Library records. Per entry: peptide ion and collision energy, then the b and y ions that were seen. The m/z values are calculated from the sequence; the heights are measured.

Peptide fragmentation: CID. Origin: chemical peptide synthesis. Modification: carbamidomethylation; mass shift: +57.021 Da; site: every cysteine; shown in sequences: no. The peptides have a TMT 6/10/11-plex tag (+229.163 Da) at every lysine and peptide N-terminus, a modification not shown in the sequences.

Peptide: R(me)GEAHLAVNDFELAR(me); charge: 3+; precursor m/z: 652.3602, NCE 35
```text
{189.13, 2.0} <y1>;
{260.17, 1.0} <y2>;
{293.68, 5.0} <b3^2+>;
{329.20, 4.0} <b4^2+>;
{373.26, 9.0} <y3>;
{382.70, 3.0} <y6^2+>;
{397.73, 67.0} <b5^2+>;
{400.29, 2.0} <b1>;
{454.27, 50.0} <b6^2+>;
{457.31, 2.0} <b2>;
{489.26, 4.0} <y8^2+>;
{489.79, 100.0} <b7^2+>;
{502.30, 7.0} <y4>;
{524.77, 1.0} <y9^2+>;
{539.32, 26.0} <b8^2+>;
{581.32, 2.0} <y10^2+>;
{586.35, 11.0} <b3>;
{596.34, 15.0} <b9^2+>;
{657.39, 6.0} <b4>;
{685.36, 6.0} <y12^2+>;
{727.39, 5.0} <b11^2+>;
{749.89, 1.0} <y13^2+>;
{764.39, 16.0} <y6>;
{778.40, 2.0} <y14^2+>;
{791.91, 23.0} <b12^2+>;
{794.45, 22.0} <b5>;
{848.45, 8.0} <b13^2+>;
{878.44, 45.0} <y7>;
{883.97, 14.0} <b14^2+>;
{907.53, 3.0} <b6>;
{977.51, 30.0} <y8>;
{978.57, 15.0} <b7>;
{1048.54, 36.0} <y9>;
{1161.63, 8.0} <y10>
```

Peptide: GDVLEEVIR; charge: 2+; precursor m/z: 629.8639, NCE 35
```text
{258.66, 5.0} <y4^2+>;
{287.19, 5.0} <b1>;
{288.20, 11.0} <y2>;
{387.27, 40.0} <y3>;
{402.22, 72.0} <b2>;
{429.26, 2.0} <y7^2+>;
{501.29, 23.0} <b3>;
{516.31, 61.0} <y4>;
{614.37, 36.0} <b4>;
{645.36, 8.0} <y5>;
{743.41, 71.0} <b5>;
{758.44, 16.0} <y6>;
{857.51, 69.0} <y7>;
{872.46, 100.0} <b6>;
{971.52, 63.0} <b7>;
{972.54, 38.0} <y8>;
{1084.61, 36.0} <b8>
```

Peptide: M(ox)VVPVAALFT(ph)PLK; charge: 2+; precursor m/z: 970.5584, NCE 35
```text
{376.28, 29.0} <y1>;
{377.21, 13.0} <b1>;
{476.27, 9.0} <b2>;
{489.36, 14.0} <y2>;
{575.34, 31.0} <b3>;
{585.33, 3.0} <y8^2+>;
{586.41, 100.0} <y3>;
{634.86, 2.0} <y9^2+>;
{672.40, 3.0} <b4>;
{683.39, 2.0} <y10^2+>;
{732.93, 1.0} <y11^2+>;
{767.43, 4.0} <y4>;
{771.46, 8.0} <b5>;
{782.46, 3.0} <y12^2+>;
{842.50, 9.0} <b6>;
{913.54, 41.0} <b7>;
{914.49, 22.0} <y5>;
{1026.62, 6.0} <b8>;
{1027.58, 10.0} <y6>;
{1098.62, 3.0} <y7>;
{1169.65, 4.0} <y8>;
{1173.69, 5.0} <b9>;
{1268.72, 26.0} <y9>;
{1365.77, 13.0} <y10>;
{1564.84, 3.0} <b12>
```

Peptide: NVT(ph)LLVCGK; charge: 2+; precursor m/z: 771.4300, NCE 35
```text
{344.21, 13.0} <b1>;
{376.28, 12.0} <y1>;
{433.30, 17.0} <y2>;
{443.28, 17.0} <b2>;
{593.33, 57.0} <y3>;
{624.30, 5.0} <b3>;
{692.40, 72.0} <y4>;
{737.38, 10.0} <b4>;
{805.48, 45.0} <y5>;
{850.46, 32.0} <b5>;
{918.56, 100.0} <y6>;
{949.53, 30.0} <b6>;
{1099.58, 6.0} <y7>;
{1109.56, 4.0} <b7>;
{1166.58, 4.0} <b8>;
{1198.65, 4.0} <y8>
```

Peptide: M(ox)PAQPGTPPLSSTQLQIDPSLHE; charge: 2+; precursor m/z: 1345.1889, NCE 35
```text
{377.21, 2.0} <b1>;
{398.20, 2.0} <y3>;
{485.24, 1.0} <y4>;
{545.30, 5.0} <b3>;
{582.29, 100.0} <y5>;
{673.35, 32.0} <b4>;
{697.32, 15.0} <y6>;
{727.86, 3.0} <y13^2+>;
{770.41, 5.0} <b5>;
{784.40, 2.0} <y14^2+>;
{810.40, 6.0} <y7>;
{827.43, 5.0} <b6>;
{881.45, 2.0} <y16^2+>;
{928.48, 38.0} <b7>;
{931.98, 1.0} <y17^2+>;
{938.46, 7.0} <y8>;
{1009.02, 6.0} <y19^2+>;
{1025.53, 2.0} <b8>;
{1051.54, 14.0} <y9>;
{1073.04, 6.0} <y20^2+>;
{1157.09, 18.0} <y22^2+>;
{1179.60, 3.0} <y10>;
{1235.67, 8.0} <b10>;
{1271.66, 14.0} <b22^2+>;
{1280.65, 15.0} <y11>;
{1322.70, 7.0} <b11>;
{1367.68, 7.0} <y12>;
{1409.73, 2.0} <b12>;
{1454.71, 10.0} <y13>;
{1510.78, 3.0} <b13>;
{1567.80, 3.0} <y14>;
{1638.84, 7.0} <b14>;
{1664.85, 6.0} <y15>;
{1751.92, 10.0} <b15>;
{1761.90, 76.0} <y16>;
{1862.95, 5.0} <y17>;
{1879.98, 6.0} <b16>;
{1919.97, 2.0} <y18>;
{1993.06, 13.0} <b17>
```

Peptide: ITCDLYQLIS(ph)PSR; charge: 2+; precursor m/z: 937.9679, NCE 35
```text
{343.25, 10.0} <b1>;
{359.20, 23.0} <y3>;
{376.69, 34.0} <y6^2+>;
{444.30, 7.0} <b2>;
{526.20, 7.0} <y4>;
{604.33, 6.0} <b3>;
{636.31, 3.0} <y10^2+>;
{639.29, 5.0} <y5>;
{716.32, 4.0} <y11^2+>;
{719.36, 55.0} <b4>;
{752.37, 8.0} <y6>;
{766.84, 4.0} <y12^2+>;
{832.44, 25.0} <b5>;
{880.43, 100.0} <y7>;
{995.51, 16.0} <b6>;
{1043.49, 7.0} <y8>;
{1123.57, 18.0} <b7>;
{1156.58, 18.0} <y9>;
{1236.65, 20.0} <b8>;
{1271.60, 3.0} <y10>;
{1349.73, 18.0} <b9>;
{1431.63, 2.0} <y11>;
{1516.73, 2.0} <b10>;
{1532.68, 8.0} <y12>;
{1700.82, 3.0} <b12>
```

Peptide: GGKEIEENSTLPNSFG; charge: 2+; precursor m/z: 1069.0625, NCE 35
```text
{521.24, 39.0} <y5>;
{634.32, 7.0} <y6>;
{658.37, 6.0} <b8^2+>;
{701.47, 8.0} <b3>;
{735.37, 3.0} <y7>;
{752.41, 38.0} <b10^2+>;
{808.95, 86.0} <b11^2+>;
{822.40, 3.0} <y8>;
{830.51, 7.0} <b4>;
{857.47, 4.0} <b12^2+>;
{897.46, 2.0} <y14^2+>;
{914.50, 17.0} <b13^2+>;
{925.97, 2.0} <y15^2+>;
{936.44, 6.0} <y9>;
{943.60, 12.0} <b5>;
{958.01, 21.0} <b14^2+>;
{1031.55, 17.0} <b15^2+>;
{1072.64, 7.0} <b6>;
{1194.53, 1.0} <y11>;
{1201.68, 10.0} <b7>;
{1315.73, 9.0} <b8>;
{1402.76, 7.0} <b9>;
{1503.81, 16.0} <b10>;
{1616.89, 100.0} <b11>
```

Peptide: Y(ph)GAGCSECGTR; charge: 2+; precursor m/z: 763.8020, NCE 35
```text
{276.17, 3.0} <y2>;
{333.19, 11.0} <y3>;
{463.68, 7.0} <y8^2+>;
{473.20, 22.0} <b1>;
{493.22, 69.0} <y4>;
{499.19, 1.0} <y9^2+>;
{527.71, 2.0} <y10^2+>;
{530.22, 13.0} <b2>;
{601.26, 31.0} <b3>;
{622.26, 20.0} <y5>;
{658.28, 37.0} <b4>;
{709.29, 100.0} <y6>;
{818.31, 23.0} <b5>;
{869.32, 16.0} <y7>;
{905.34, 4.0} <b6>;
{926.35, 36.0} <y8>;
{997.38, 10.0} <y9>;
{1034.39, 57.0} <b7>;
{1054.40, 46.0} <y10>;
{1194.42, 14.0} <b8>;
{1251.44, 10.0} <b9>;
{1352.48, 13.0} <b10>
```

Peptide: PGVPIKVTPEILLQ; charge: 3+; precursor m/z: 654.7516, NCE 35
```text
{260.16, 4.0} <y2>;
{373.24, 1.0} <y3>;
{483.31, 2.0} <b3>;
{486.33, 2.0} <y4>;
{525.86, 7.0} <b6^2+>;
{575.39, 12.0} <b7^2+>;
{580.37, 1.0} <b4>;
{615.37, 1.0} <y5>;
{625.92, 25.0} <b8^2+>;
{635.40, 1.0} <y9^2+>;
{712.42, 6.0} <y6>;
{738.96, 5.0} <b10^2+>;
{740.47, 3.0} <y11^2+>;
{795.51, 25.0} <b11^2+>;
{813.47, 3.0} <y7>;
{852.05, 63.0} <b12^2+>;
{908.59, 100.0} <b13^2+>;
{912.54, 1.0} <y8>
```

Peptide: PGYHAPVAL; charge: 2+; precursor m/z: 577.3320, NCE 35
```text
{203.14, 2.0} <y2>;
{342.69, 9.0} <b4^2+>;
{378.21, 22.0} <b5^2+>;
{399.26, 38.0} <y4>;
{426.73, 11.0} <b6^2+>;
{470.30, 11.0} <y5>;
{476.27, 100.0} <b7^2+>;
{511.78, 95.0} <b8^2+>;
{547.31, 4.0} <b3>;
{607.36, 1.0} <y6>;
{684.37, 20.0} <b4>;
{755.40, 88.0} <b5>;
{951.52, 2.0} <b7>
```

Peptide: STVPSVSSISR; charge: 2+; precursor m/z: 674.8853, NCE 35
```text
{262.15, 1.0} <y2>;
{317.20, 11.0} <b1>;
{375.24, 2.0} <y3>;
{418.25, 31.0} <b2>;
{462.27, 3.0} <y4>;
{516.79, 3.0} <y10^2+>;
{517.32, 53.0} <b3>;
{549.30, 4.0} <y5>;
{648.37, 2.0} <y6>;
{701.40, 8.0} <b5>;
{735.40, 4.0} <y7>;
{800.47, 10.0} <b6>;
{832.45, 100.0} <y8>;
{887.50, 7.0} <b7>;
{931.52, 16.0} <y9>;
{974.54, 9.0} <b8>;
{1032.57, 18.0} <y10>;
{1087.62, 5.0} <b9>;
{1174.65, 10.0} <b10>
```

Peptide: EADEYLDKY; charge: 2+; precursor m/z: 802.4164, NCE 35
```text
{359.21, 13.0} <b1>;
{384.23, 1.0} <y4^2+>;
{430.25, 31.0} <b2>;
{539.34, 99.0} <y2>;
{545.28, 63.0} <b3>;
{587.80, 1.0} <y7^2+>;
{623.31, 1.0} <y8^2+>;
{654.37, 13.0} <y3>;
{674.32, 17.0} <b4>;
{711.88, 39.0} <b8^2+>;
{767.45, 11.0} <y4>;
{837.38, 12.0} <b5>;
{930.51, 16.0} <y5>;
{950.47, 10.0} <b6>;
{1059.56, 44.0} <y6>;
{1065.49, 100.0} <b7>;
{1174.58, 8.0} <y7>;
{1245.62, 13.0} <y8>
```